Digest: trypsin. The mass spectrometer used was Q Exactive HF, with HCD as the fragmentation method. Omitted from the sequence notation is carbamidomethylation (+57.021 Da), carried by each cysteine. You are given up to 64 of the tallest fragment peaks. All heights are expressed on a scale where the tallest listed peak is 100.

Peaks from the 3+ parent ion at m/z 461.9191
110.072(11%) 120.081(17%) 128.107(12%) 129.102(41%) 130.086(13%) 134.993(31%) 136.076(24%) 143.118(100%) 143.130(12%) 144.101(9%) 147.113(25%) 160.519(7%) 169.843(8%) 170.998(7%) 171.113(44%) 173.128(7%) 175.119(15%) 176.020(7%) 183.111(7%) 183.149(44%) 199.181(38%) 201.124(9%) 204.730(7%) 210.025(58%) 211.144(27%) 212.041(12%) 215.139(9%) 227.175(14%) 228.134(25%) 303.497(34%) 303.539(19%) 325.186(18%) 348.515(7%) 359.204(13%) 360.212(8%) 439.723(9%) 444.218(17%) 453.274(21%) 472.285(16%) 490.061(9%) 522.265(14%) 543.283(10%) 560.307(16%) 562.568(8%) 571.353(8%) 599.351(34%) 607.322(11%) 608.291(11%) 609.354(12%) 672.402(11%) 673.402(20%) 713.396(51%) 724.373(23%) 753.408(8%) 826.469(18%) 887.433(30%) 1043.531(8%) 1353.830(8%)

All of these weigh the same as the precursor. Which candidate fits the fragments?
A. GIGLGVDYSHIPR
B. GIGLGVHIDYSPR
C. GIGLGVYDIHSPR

Candidate C. Looking at matched b and y ions, we get 9 for A, 9 for B and 11 for C.

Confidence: 98%
Peaks accounted for:
imm H	110.072
imm Y	136.076
a_2	143.118
b_2	171.113
y_1	175.119
b_3	228.134
y_3	359.204
y_7++	444.218
y_9++	522.265
y_11++	607.322
y_5	609.354
y_6	724.373
y_7	887.433
y_9	1043.531